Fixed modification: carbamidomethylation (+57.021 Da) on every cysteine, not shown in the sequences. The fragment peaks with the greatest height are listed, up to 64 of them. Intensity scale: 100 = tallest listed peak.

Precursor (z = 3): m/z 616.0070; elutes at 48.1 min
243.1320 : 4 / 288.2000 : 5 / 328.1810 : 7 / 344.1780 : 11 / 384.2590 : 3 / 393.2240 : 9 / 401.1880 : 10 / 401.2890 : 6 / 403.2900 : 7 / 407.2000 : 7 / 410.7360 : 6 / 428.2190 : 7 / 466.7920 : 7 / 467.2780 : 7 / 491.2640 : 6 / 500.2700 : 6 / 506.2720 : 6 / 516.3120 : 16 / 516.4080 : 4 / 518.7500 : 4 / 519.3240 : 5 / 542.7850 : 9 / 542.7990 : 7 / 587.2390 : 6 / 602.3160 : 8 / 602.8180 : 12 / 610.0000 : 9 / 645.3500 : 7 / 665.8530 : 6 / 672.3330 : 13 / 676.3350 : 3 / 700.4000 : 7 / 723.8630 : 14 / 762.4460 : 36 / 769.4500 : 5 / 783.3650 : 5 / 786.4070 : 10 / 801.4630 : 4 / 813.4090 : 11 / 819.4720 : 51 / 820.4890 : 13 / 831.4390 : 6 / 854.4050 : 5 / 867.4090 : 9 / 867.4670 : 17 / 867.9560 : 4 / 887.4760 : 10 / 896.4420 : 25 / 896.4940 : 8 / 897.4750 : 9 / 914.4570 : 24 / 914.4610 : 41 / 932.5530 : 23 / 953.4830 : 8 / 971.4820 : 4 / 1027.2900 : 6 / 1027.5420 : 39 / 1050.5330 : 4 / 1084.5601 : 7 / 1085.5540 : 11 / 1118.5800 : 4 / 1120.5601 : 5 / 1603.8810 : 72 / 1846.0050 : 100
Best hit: LEGERDITLGFVDLLR (0.99)
Elemental formula: C82H136N22O26
Monoisotopic mass: 1844.9996 Da
Mass error: -0.2 ppm
Share of listed intensity explained: 56%
Peaks accounted for: 1846.0050 p | 1603.8810 y14 | 819.4720 y7 | 1027.5420 b9 | 762.4460 y6 | 896.4420 b8-H2O | 914.4570 b8 | 932.5530 y8 | 516.3120 y4 | 813.4090 b7 | 610.0000 p-H2O(3+) | 542.7850 b10(2+) | 1084.5601 b10 | 700.4000 y12-H2O(2+) | 665.8530 b12(2+) | 401.2890 y3 | 288.2000 y2 | 801.4630 y7-H2O | 243.1320 b2 | 384.2590 y3-NH3

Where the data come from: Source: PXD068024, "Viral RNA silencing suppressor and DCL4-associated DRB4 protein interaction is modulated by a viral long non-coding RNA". Material from Nicotiana benthamiana was analysed. Experimental condition: material: leaf; treatment: TurboID-EYFP-p14 (bait); extract: streptavidin enrichment of biotinylated proteins; dose: 200 µM biotin; time: 40 h post-infiltration plus 6 h biotin; method: timsTOF Pro 2, DDA. The protease used was trypsin.